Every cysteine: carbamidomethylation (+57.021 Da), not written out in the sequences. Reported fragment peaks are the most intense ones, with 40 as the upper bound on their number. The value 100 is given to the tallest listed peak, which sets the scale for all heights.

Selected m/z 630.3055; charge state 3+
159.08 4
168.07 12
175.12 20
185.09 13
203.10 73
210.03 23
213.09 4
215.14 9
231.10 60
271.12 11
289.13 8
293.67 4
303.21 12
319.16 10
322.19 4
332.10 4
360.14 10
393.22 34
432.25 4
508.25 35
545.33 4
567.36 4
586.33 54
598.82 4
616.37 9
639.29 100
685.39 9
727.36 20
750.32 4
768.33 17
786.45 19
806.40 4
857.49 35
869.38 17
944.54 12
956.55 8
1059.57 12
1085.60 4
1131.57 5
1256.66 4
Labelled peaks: 175.12 y1+, 586.33 y5+, 293.67 y5++, 685.39 y6+, 786.45 y7+, 857.49 y8+, 956.55 y9+, 1085.60 y10+, 1256.66 y12+, 231.10 b2+, 360.14 b3+, 213.09 b2-H2O+, 203.10 a2+, 332.10 internal-CGN
Peptide call: TEELCGNEVATVPEKGR
ID confidence: 0.99
Theoretical neutral mass: 1887.8996 Da
Mass error: -2.6 ppm
Cleavages seen: 10 of 16
Source protein: Alpha-2-macroglobulin (LOC106580937, A0ABM3DLD8)
Protein positions: 906-922
Order taken from the database: T1-E2, L4-C5, G6-N7, P13-G16

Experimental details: The analysed material came from Salmo salar. The digest was prepared with trypsin. For these measurements the instrument was Q Exactive.